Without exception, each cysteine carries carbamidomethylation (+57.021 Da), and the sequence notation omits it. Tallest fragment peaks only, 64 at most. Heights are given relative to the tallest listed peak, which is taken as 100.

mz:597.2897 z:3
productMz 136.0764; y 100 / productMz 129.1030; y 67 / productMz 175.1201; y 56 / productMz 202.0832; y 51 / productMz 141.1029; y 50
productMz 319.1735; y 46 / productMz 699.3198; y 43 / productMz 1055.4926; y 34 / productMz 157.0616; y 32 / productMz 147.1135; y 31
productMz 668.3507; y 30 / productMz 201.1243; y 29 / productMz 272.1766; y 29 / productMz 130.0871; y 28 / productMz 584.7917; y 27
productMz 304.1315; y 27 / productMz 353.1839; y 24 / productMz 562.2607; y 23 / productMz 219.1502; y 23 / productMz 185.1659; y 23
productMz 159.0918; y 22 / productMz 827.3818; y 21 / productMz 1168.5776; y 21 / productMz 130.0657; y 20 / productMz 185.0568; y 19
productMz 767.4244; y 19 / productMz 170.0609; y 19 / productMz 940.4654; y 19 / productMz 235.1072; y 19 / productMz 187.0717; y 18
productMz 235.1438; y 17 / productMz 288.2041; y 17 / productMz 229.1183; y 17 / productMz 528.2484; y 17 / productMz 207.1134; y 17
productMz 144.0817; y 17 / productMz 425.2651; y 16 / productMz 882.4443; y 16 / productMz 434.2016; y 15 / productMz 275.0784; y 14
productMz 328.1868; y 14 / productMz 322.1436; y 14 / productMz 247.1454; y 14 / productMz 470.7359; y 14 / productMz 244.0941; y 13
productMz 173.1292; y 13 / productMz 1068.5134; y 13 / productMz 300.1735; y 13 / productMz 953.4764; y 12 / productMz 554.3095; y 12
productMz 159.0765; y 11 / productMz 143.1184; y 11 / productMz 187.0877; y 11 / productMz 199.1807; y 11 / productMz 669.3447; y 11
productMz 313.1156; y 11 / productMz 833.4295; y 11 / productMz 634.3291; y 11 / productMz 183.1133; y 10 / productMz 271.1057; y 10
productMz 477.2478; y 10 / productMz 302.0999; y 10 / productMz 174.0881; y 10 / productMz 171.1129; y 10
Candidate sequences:
1. SNSSFVIDLQHQDGSR	very strong, 99%
Modifications: none
Formula: C74H116N24O28
Mass error: +4.6 ppm
Explained intensity: 35%
Cleavages seen: 11 of 15
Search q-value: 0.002
Species: Kuenenia stuttgartiensis
Cleavage: one end was not made by the enzyme
Marked peaks:
productMz 136.0764; y 100; ion ? / productMz 129.1030; y 67; ion ? / productMz 175.1201; y 56; ion y1 / productMz 202.0832; y 51; ion b2 / productMz 141.1029; y 50; ion ?
productMz 319.1735; y 46; ion y3 / productMz 699.3198; y 43; ion y6 / productMz 1055.4926; y 34; ion y9 / productMz 157.0616; y 32; ion ? / productMz 147.1135; y 31; ion ?
productMz 668.3507; y 30; ion ? / productMz 201.1243; y 29; ion ? / productMz 272.1766; y 29; ion ? / productMz 130.0871; y 28; ion ? / productMz 584.7917; y 27; ion y10(2+)
productMz 304.1315; y 27; ion internal-SSF-18 / productMz 353.1839; y 24; ion ? / productMz 562.2607; y 23; ion y5 / productMz 219.1502; y 23; ion ? / productMz 185.1659; y 23; ion ?
productMz 159.0918; y 22; ion ? / productMz 827.3818; y 21; ion y7 / productMz 1168.5776; y 21; ion y10 / productMz 130.0657; y 20; ion ? / productMz 185.0568; y 19; ion b2-17
productMz 767.4244; y 19; ion ? / productMz 170.0609; y 19; ion ? / productMz 940.4654; y 19; ion y8 / productMz 235.1072; y 19; ion ? / productMz 187.0717; y 18; ion ?
productMz 235.1438; y 17; ion ? / productMz 288.2041; y 17; ion ? / productMz 229.1183; y 17; ion ? / productMz 528.2484; y 17; ion y9(2+) / productMz 207.1134; y 17; ion ?
productMz 144.0817; y 17; ion ? / productMz 425.2651; y 16; ion ? / productMz 882.4443; y 16; ion ? / productMz 434.2016; y 15; ion y4 / productMz 275.0784; y 14; ion ?
productMz 328.1868; y 14; ion internal-VID / productMz 322.1436; y 14; ion internal-SSF / productMz 247.1454; y 14; ion ? / productMz 470.7359; y 14; ion y8(2+) / productMz 244.0941; y 13; ion ?
productMz 173.1292; y 13; ion ? / productMz 1068.5134; y 13; ion ? / productMz 300.1735; y 13; ion ? / productMz 953.4764; y 12; ion ? / productMz 554.3095; y 12; ion ?
productMz 159.0765; y 11; ion ? / productMz 143.1184; y 11; ion ? / productMz 187.0877; y 11; ion ? / productMz 199.1807; y 11; ion ? / productMz 669.3447; y 11; ion ?
productMz 313.1156; y 11; ion ? / productMz 833.4295; y 11; ion ? / productMz 634.3291; y 11; ion y11(2+) / productMz 183.1133; y 10; ion ? / productMz 271.1057; y 10; ion b3-18
productMz 477.2478; y 10; ion ? / productMz 302.0999; y 10; ion ? / productMz 174.0881; y 10; ion a2 / productMz 171.1129; y 10; ion ?

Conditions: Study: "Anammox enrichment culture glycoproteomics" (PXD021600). Species listed for the study: Candidatus Kuenenia stuttgartensis and Candidatus Brocadia sapporoensis. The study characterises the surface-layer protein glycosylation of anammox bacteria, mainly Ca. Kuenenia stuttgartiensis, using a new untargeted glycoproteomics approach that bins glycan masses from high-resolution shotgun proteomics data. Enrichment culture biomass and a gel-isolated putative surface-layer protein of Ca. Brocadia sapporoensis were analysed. Conditions of this sample: material: enrichment culture biomass. The proteins underwent trypsin digestion. Instrument: Q Exactive (fragmentation by HCD).